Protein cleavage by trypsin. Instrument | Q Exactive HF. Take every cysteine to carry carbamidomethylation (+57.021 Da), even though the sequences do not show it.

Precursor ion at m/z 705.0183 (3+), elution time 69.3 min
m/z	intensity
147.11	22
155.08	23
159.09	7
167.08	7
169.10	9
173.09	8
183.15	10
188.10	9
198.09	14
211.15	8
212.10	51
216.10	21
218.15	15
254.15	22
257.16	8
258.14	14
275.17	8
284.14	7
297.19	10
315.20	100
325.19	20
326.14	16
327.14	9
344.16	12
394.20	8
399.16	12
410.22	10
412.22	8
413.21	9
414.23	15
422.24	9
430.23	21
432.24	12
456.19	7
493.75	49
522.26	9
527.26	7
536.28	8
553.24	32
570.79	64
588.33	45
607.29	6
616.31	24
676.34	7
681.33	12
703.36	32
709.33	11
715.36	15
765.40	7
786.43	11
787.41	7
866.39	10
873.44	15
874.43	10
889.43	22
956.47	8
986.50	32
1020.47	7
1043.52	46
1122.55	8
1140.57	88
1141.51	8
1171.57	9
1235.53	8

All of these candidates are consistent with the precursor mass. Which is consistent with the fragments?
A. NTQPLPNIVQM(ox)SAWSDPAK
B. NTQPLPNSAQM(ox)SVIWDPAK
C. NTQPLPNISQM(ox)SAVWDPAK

Choice C (NTQPLPNISQM(ox)SAVWDPAK).

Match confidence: 99%
Interpreted peaks: y1 (147.11); imm(W) (159.09); a2 (188.10); b2-H2O (198.09); b2 (216.10); y2 (218.15); internal-SAV (258.14); y3-H2O (297.19); y3 (315.20); internal-LPN (325.19); b3-H2O (326.14); b3 (344.16); y4-H2O (412.22); internal-PLPN (422.24); y4 (430.23); b5-H2O (536.28); y5 (616.31); y6 (715.36); b7 (765.40); y7 (786.43); y8 (873.44); y9 (1020.47); y11-CH4SO (1171.57)